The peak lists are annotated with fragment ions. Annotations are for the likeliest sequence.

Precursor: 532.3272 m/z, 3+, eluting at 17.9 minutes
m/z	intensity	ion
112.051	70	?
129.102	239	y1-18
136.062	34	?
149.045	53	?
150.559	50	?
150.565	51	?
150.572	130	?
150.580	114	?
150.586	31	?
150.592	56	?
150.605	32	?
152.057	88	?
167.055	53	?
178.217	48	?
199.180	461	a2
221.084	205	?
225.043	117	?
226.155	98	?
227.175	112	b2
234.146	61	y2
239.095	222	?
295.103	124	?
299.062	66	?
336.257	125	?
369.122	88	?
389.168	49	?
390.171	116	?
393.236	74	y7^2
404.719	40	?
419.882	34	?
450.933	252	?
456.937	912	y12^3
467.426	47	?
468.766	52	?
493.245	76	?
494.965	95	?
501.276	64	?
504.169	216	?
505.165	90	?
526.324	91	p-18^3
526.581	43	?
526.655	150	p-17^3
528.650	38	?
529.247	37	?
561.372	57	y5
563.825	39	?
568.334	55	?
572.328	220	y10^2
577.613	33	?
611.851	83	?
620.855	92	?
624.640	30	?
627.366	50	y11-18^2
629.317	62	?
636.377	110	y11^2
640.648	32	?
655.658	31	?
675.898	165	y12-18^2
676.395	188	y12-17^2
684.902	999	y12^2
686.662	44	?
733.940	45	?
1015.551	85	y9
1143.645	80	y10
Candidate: LLPKKTESHKAKSK - 99%
Modifications: none; Formula: C71H127N21O20; Calculated monoisotopic mass: 1593.9566 Da; Share of listed intensity explained: 53%; Bond coverage: 7 of 13; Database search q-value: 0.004; Source protein: Histone H2A type 2-C (H2AC20, Q16777); Residues: 116-129; Species: Homo sapiens; Precursor neutral mass: 1593.960 Da

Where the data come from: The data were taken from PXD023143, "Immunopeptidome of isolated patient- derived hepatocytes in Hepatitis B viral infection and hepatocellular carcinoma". The origin of the sample is Homo sapiens. The sample: extract: HLA-I bound peptides (immunoprecipitation). Measurement was carried out with no protease digestion. Mass spectrometer Orbitrap Fusion Lumos, fragmentation HCD.